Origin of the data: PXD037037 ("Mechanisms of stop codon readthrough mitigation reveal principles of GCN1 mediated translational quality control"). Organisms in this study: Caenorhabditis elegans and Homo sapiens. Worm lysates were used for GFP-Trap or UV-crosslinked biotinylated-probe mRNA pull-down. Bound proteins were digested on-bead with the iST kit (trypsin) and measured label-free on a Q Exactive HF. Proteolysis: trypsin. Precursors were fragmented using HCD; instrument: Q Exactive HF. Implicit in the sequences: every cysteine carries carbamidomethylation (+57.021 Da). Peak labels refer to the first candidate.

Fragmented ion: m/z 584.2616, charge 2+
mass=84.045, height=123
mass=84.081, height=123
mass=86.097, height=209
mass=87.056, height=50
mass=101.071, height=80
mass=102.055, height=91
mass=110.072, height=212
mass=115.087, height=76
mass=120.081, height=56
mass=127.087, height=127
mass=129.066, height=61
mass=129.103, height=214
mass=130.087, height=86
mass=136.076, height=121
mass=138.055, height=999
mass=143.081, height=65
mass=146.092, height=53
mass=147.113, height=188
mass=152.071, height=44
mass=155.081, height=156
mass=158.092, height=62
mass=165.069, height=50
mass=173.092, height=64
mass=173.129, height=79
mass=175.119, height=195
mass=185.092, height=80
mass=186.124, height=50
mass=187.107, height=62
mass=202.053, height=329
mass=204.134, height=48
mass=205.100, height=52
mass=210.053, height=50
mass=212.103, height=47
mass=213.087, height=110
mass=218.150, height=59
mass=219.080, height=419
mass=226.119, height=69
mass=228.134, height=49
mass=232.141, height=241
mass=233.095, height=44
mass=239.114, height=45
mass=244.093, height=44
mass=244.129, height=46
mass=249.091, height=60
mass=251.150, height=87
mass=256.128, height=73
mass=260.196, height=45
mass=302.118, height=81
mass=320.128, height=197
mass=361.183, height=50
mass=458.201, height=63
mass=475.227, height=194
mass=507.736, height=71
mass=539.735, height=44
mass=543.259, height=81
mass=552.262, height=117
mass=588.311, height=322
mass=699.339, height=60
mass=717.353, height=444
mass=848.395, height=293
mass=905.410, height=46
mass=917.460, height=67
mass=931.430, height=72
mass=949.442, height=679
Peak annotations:
175.119  y1 +R
232.141  y2 +G
361.183  y3 +E
475.227  y4 +N
588.311  y5 +I
717.353  y6 +E
848.395  y7 +M
949.442  y8 +T
219.080  b2 +AM[+15.9949]
320.128  b3 +T
158.092  y1-NH3
458.201  y4-NH3
699.339  y6-H2O
931.430  y8-H2O
539.735  y9-H2O++
155.081  b2-CH4SO
256.128  b3-CH4SO
302.118  b3-H2O
552.262  p-CH4SO++
205.100  TM-CO internal
228.134  IN internal
233.095  TM internal
244.093  NE internal
249.091  M[+15.9949]T internal
84.045  Imm-E-H2O
86.097  Imm-L/I
87.056  Imm-N
102.055  Imm-E
Rank 1: AM[+15.9949]TMEINEGR (99%)
Modified residues: oxidation on M2
Chemical formula: C45H78N14O18S2
Backbone bonds with an ion: 8 of 9
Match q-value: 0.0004
Source protein: Succinate dehydrogenase [ubiquinone] flavoprotein subunit, mitochondrial (sdha-2, O44954)
Protein's organism: Caenorhabditis elegans
Measured neutral mass: 1166.509 Da
Order not shown by the fragments: A1-M2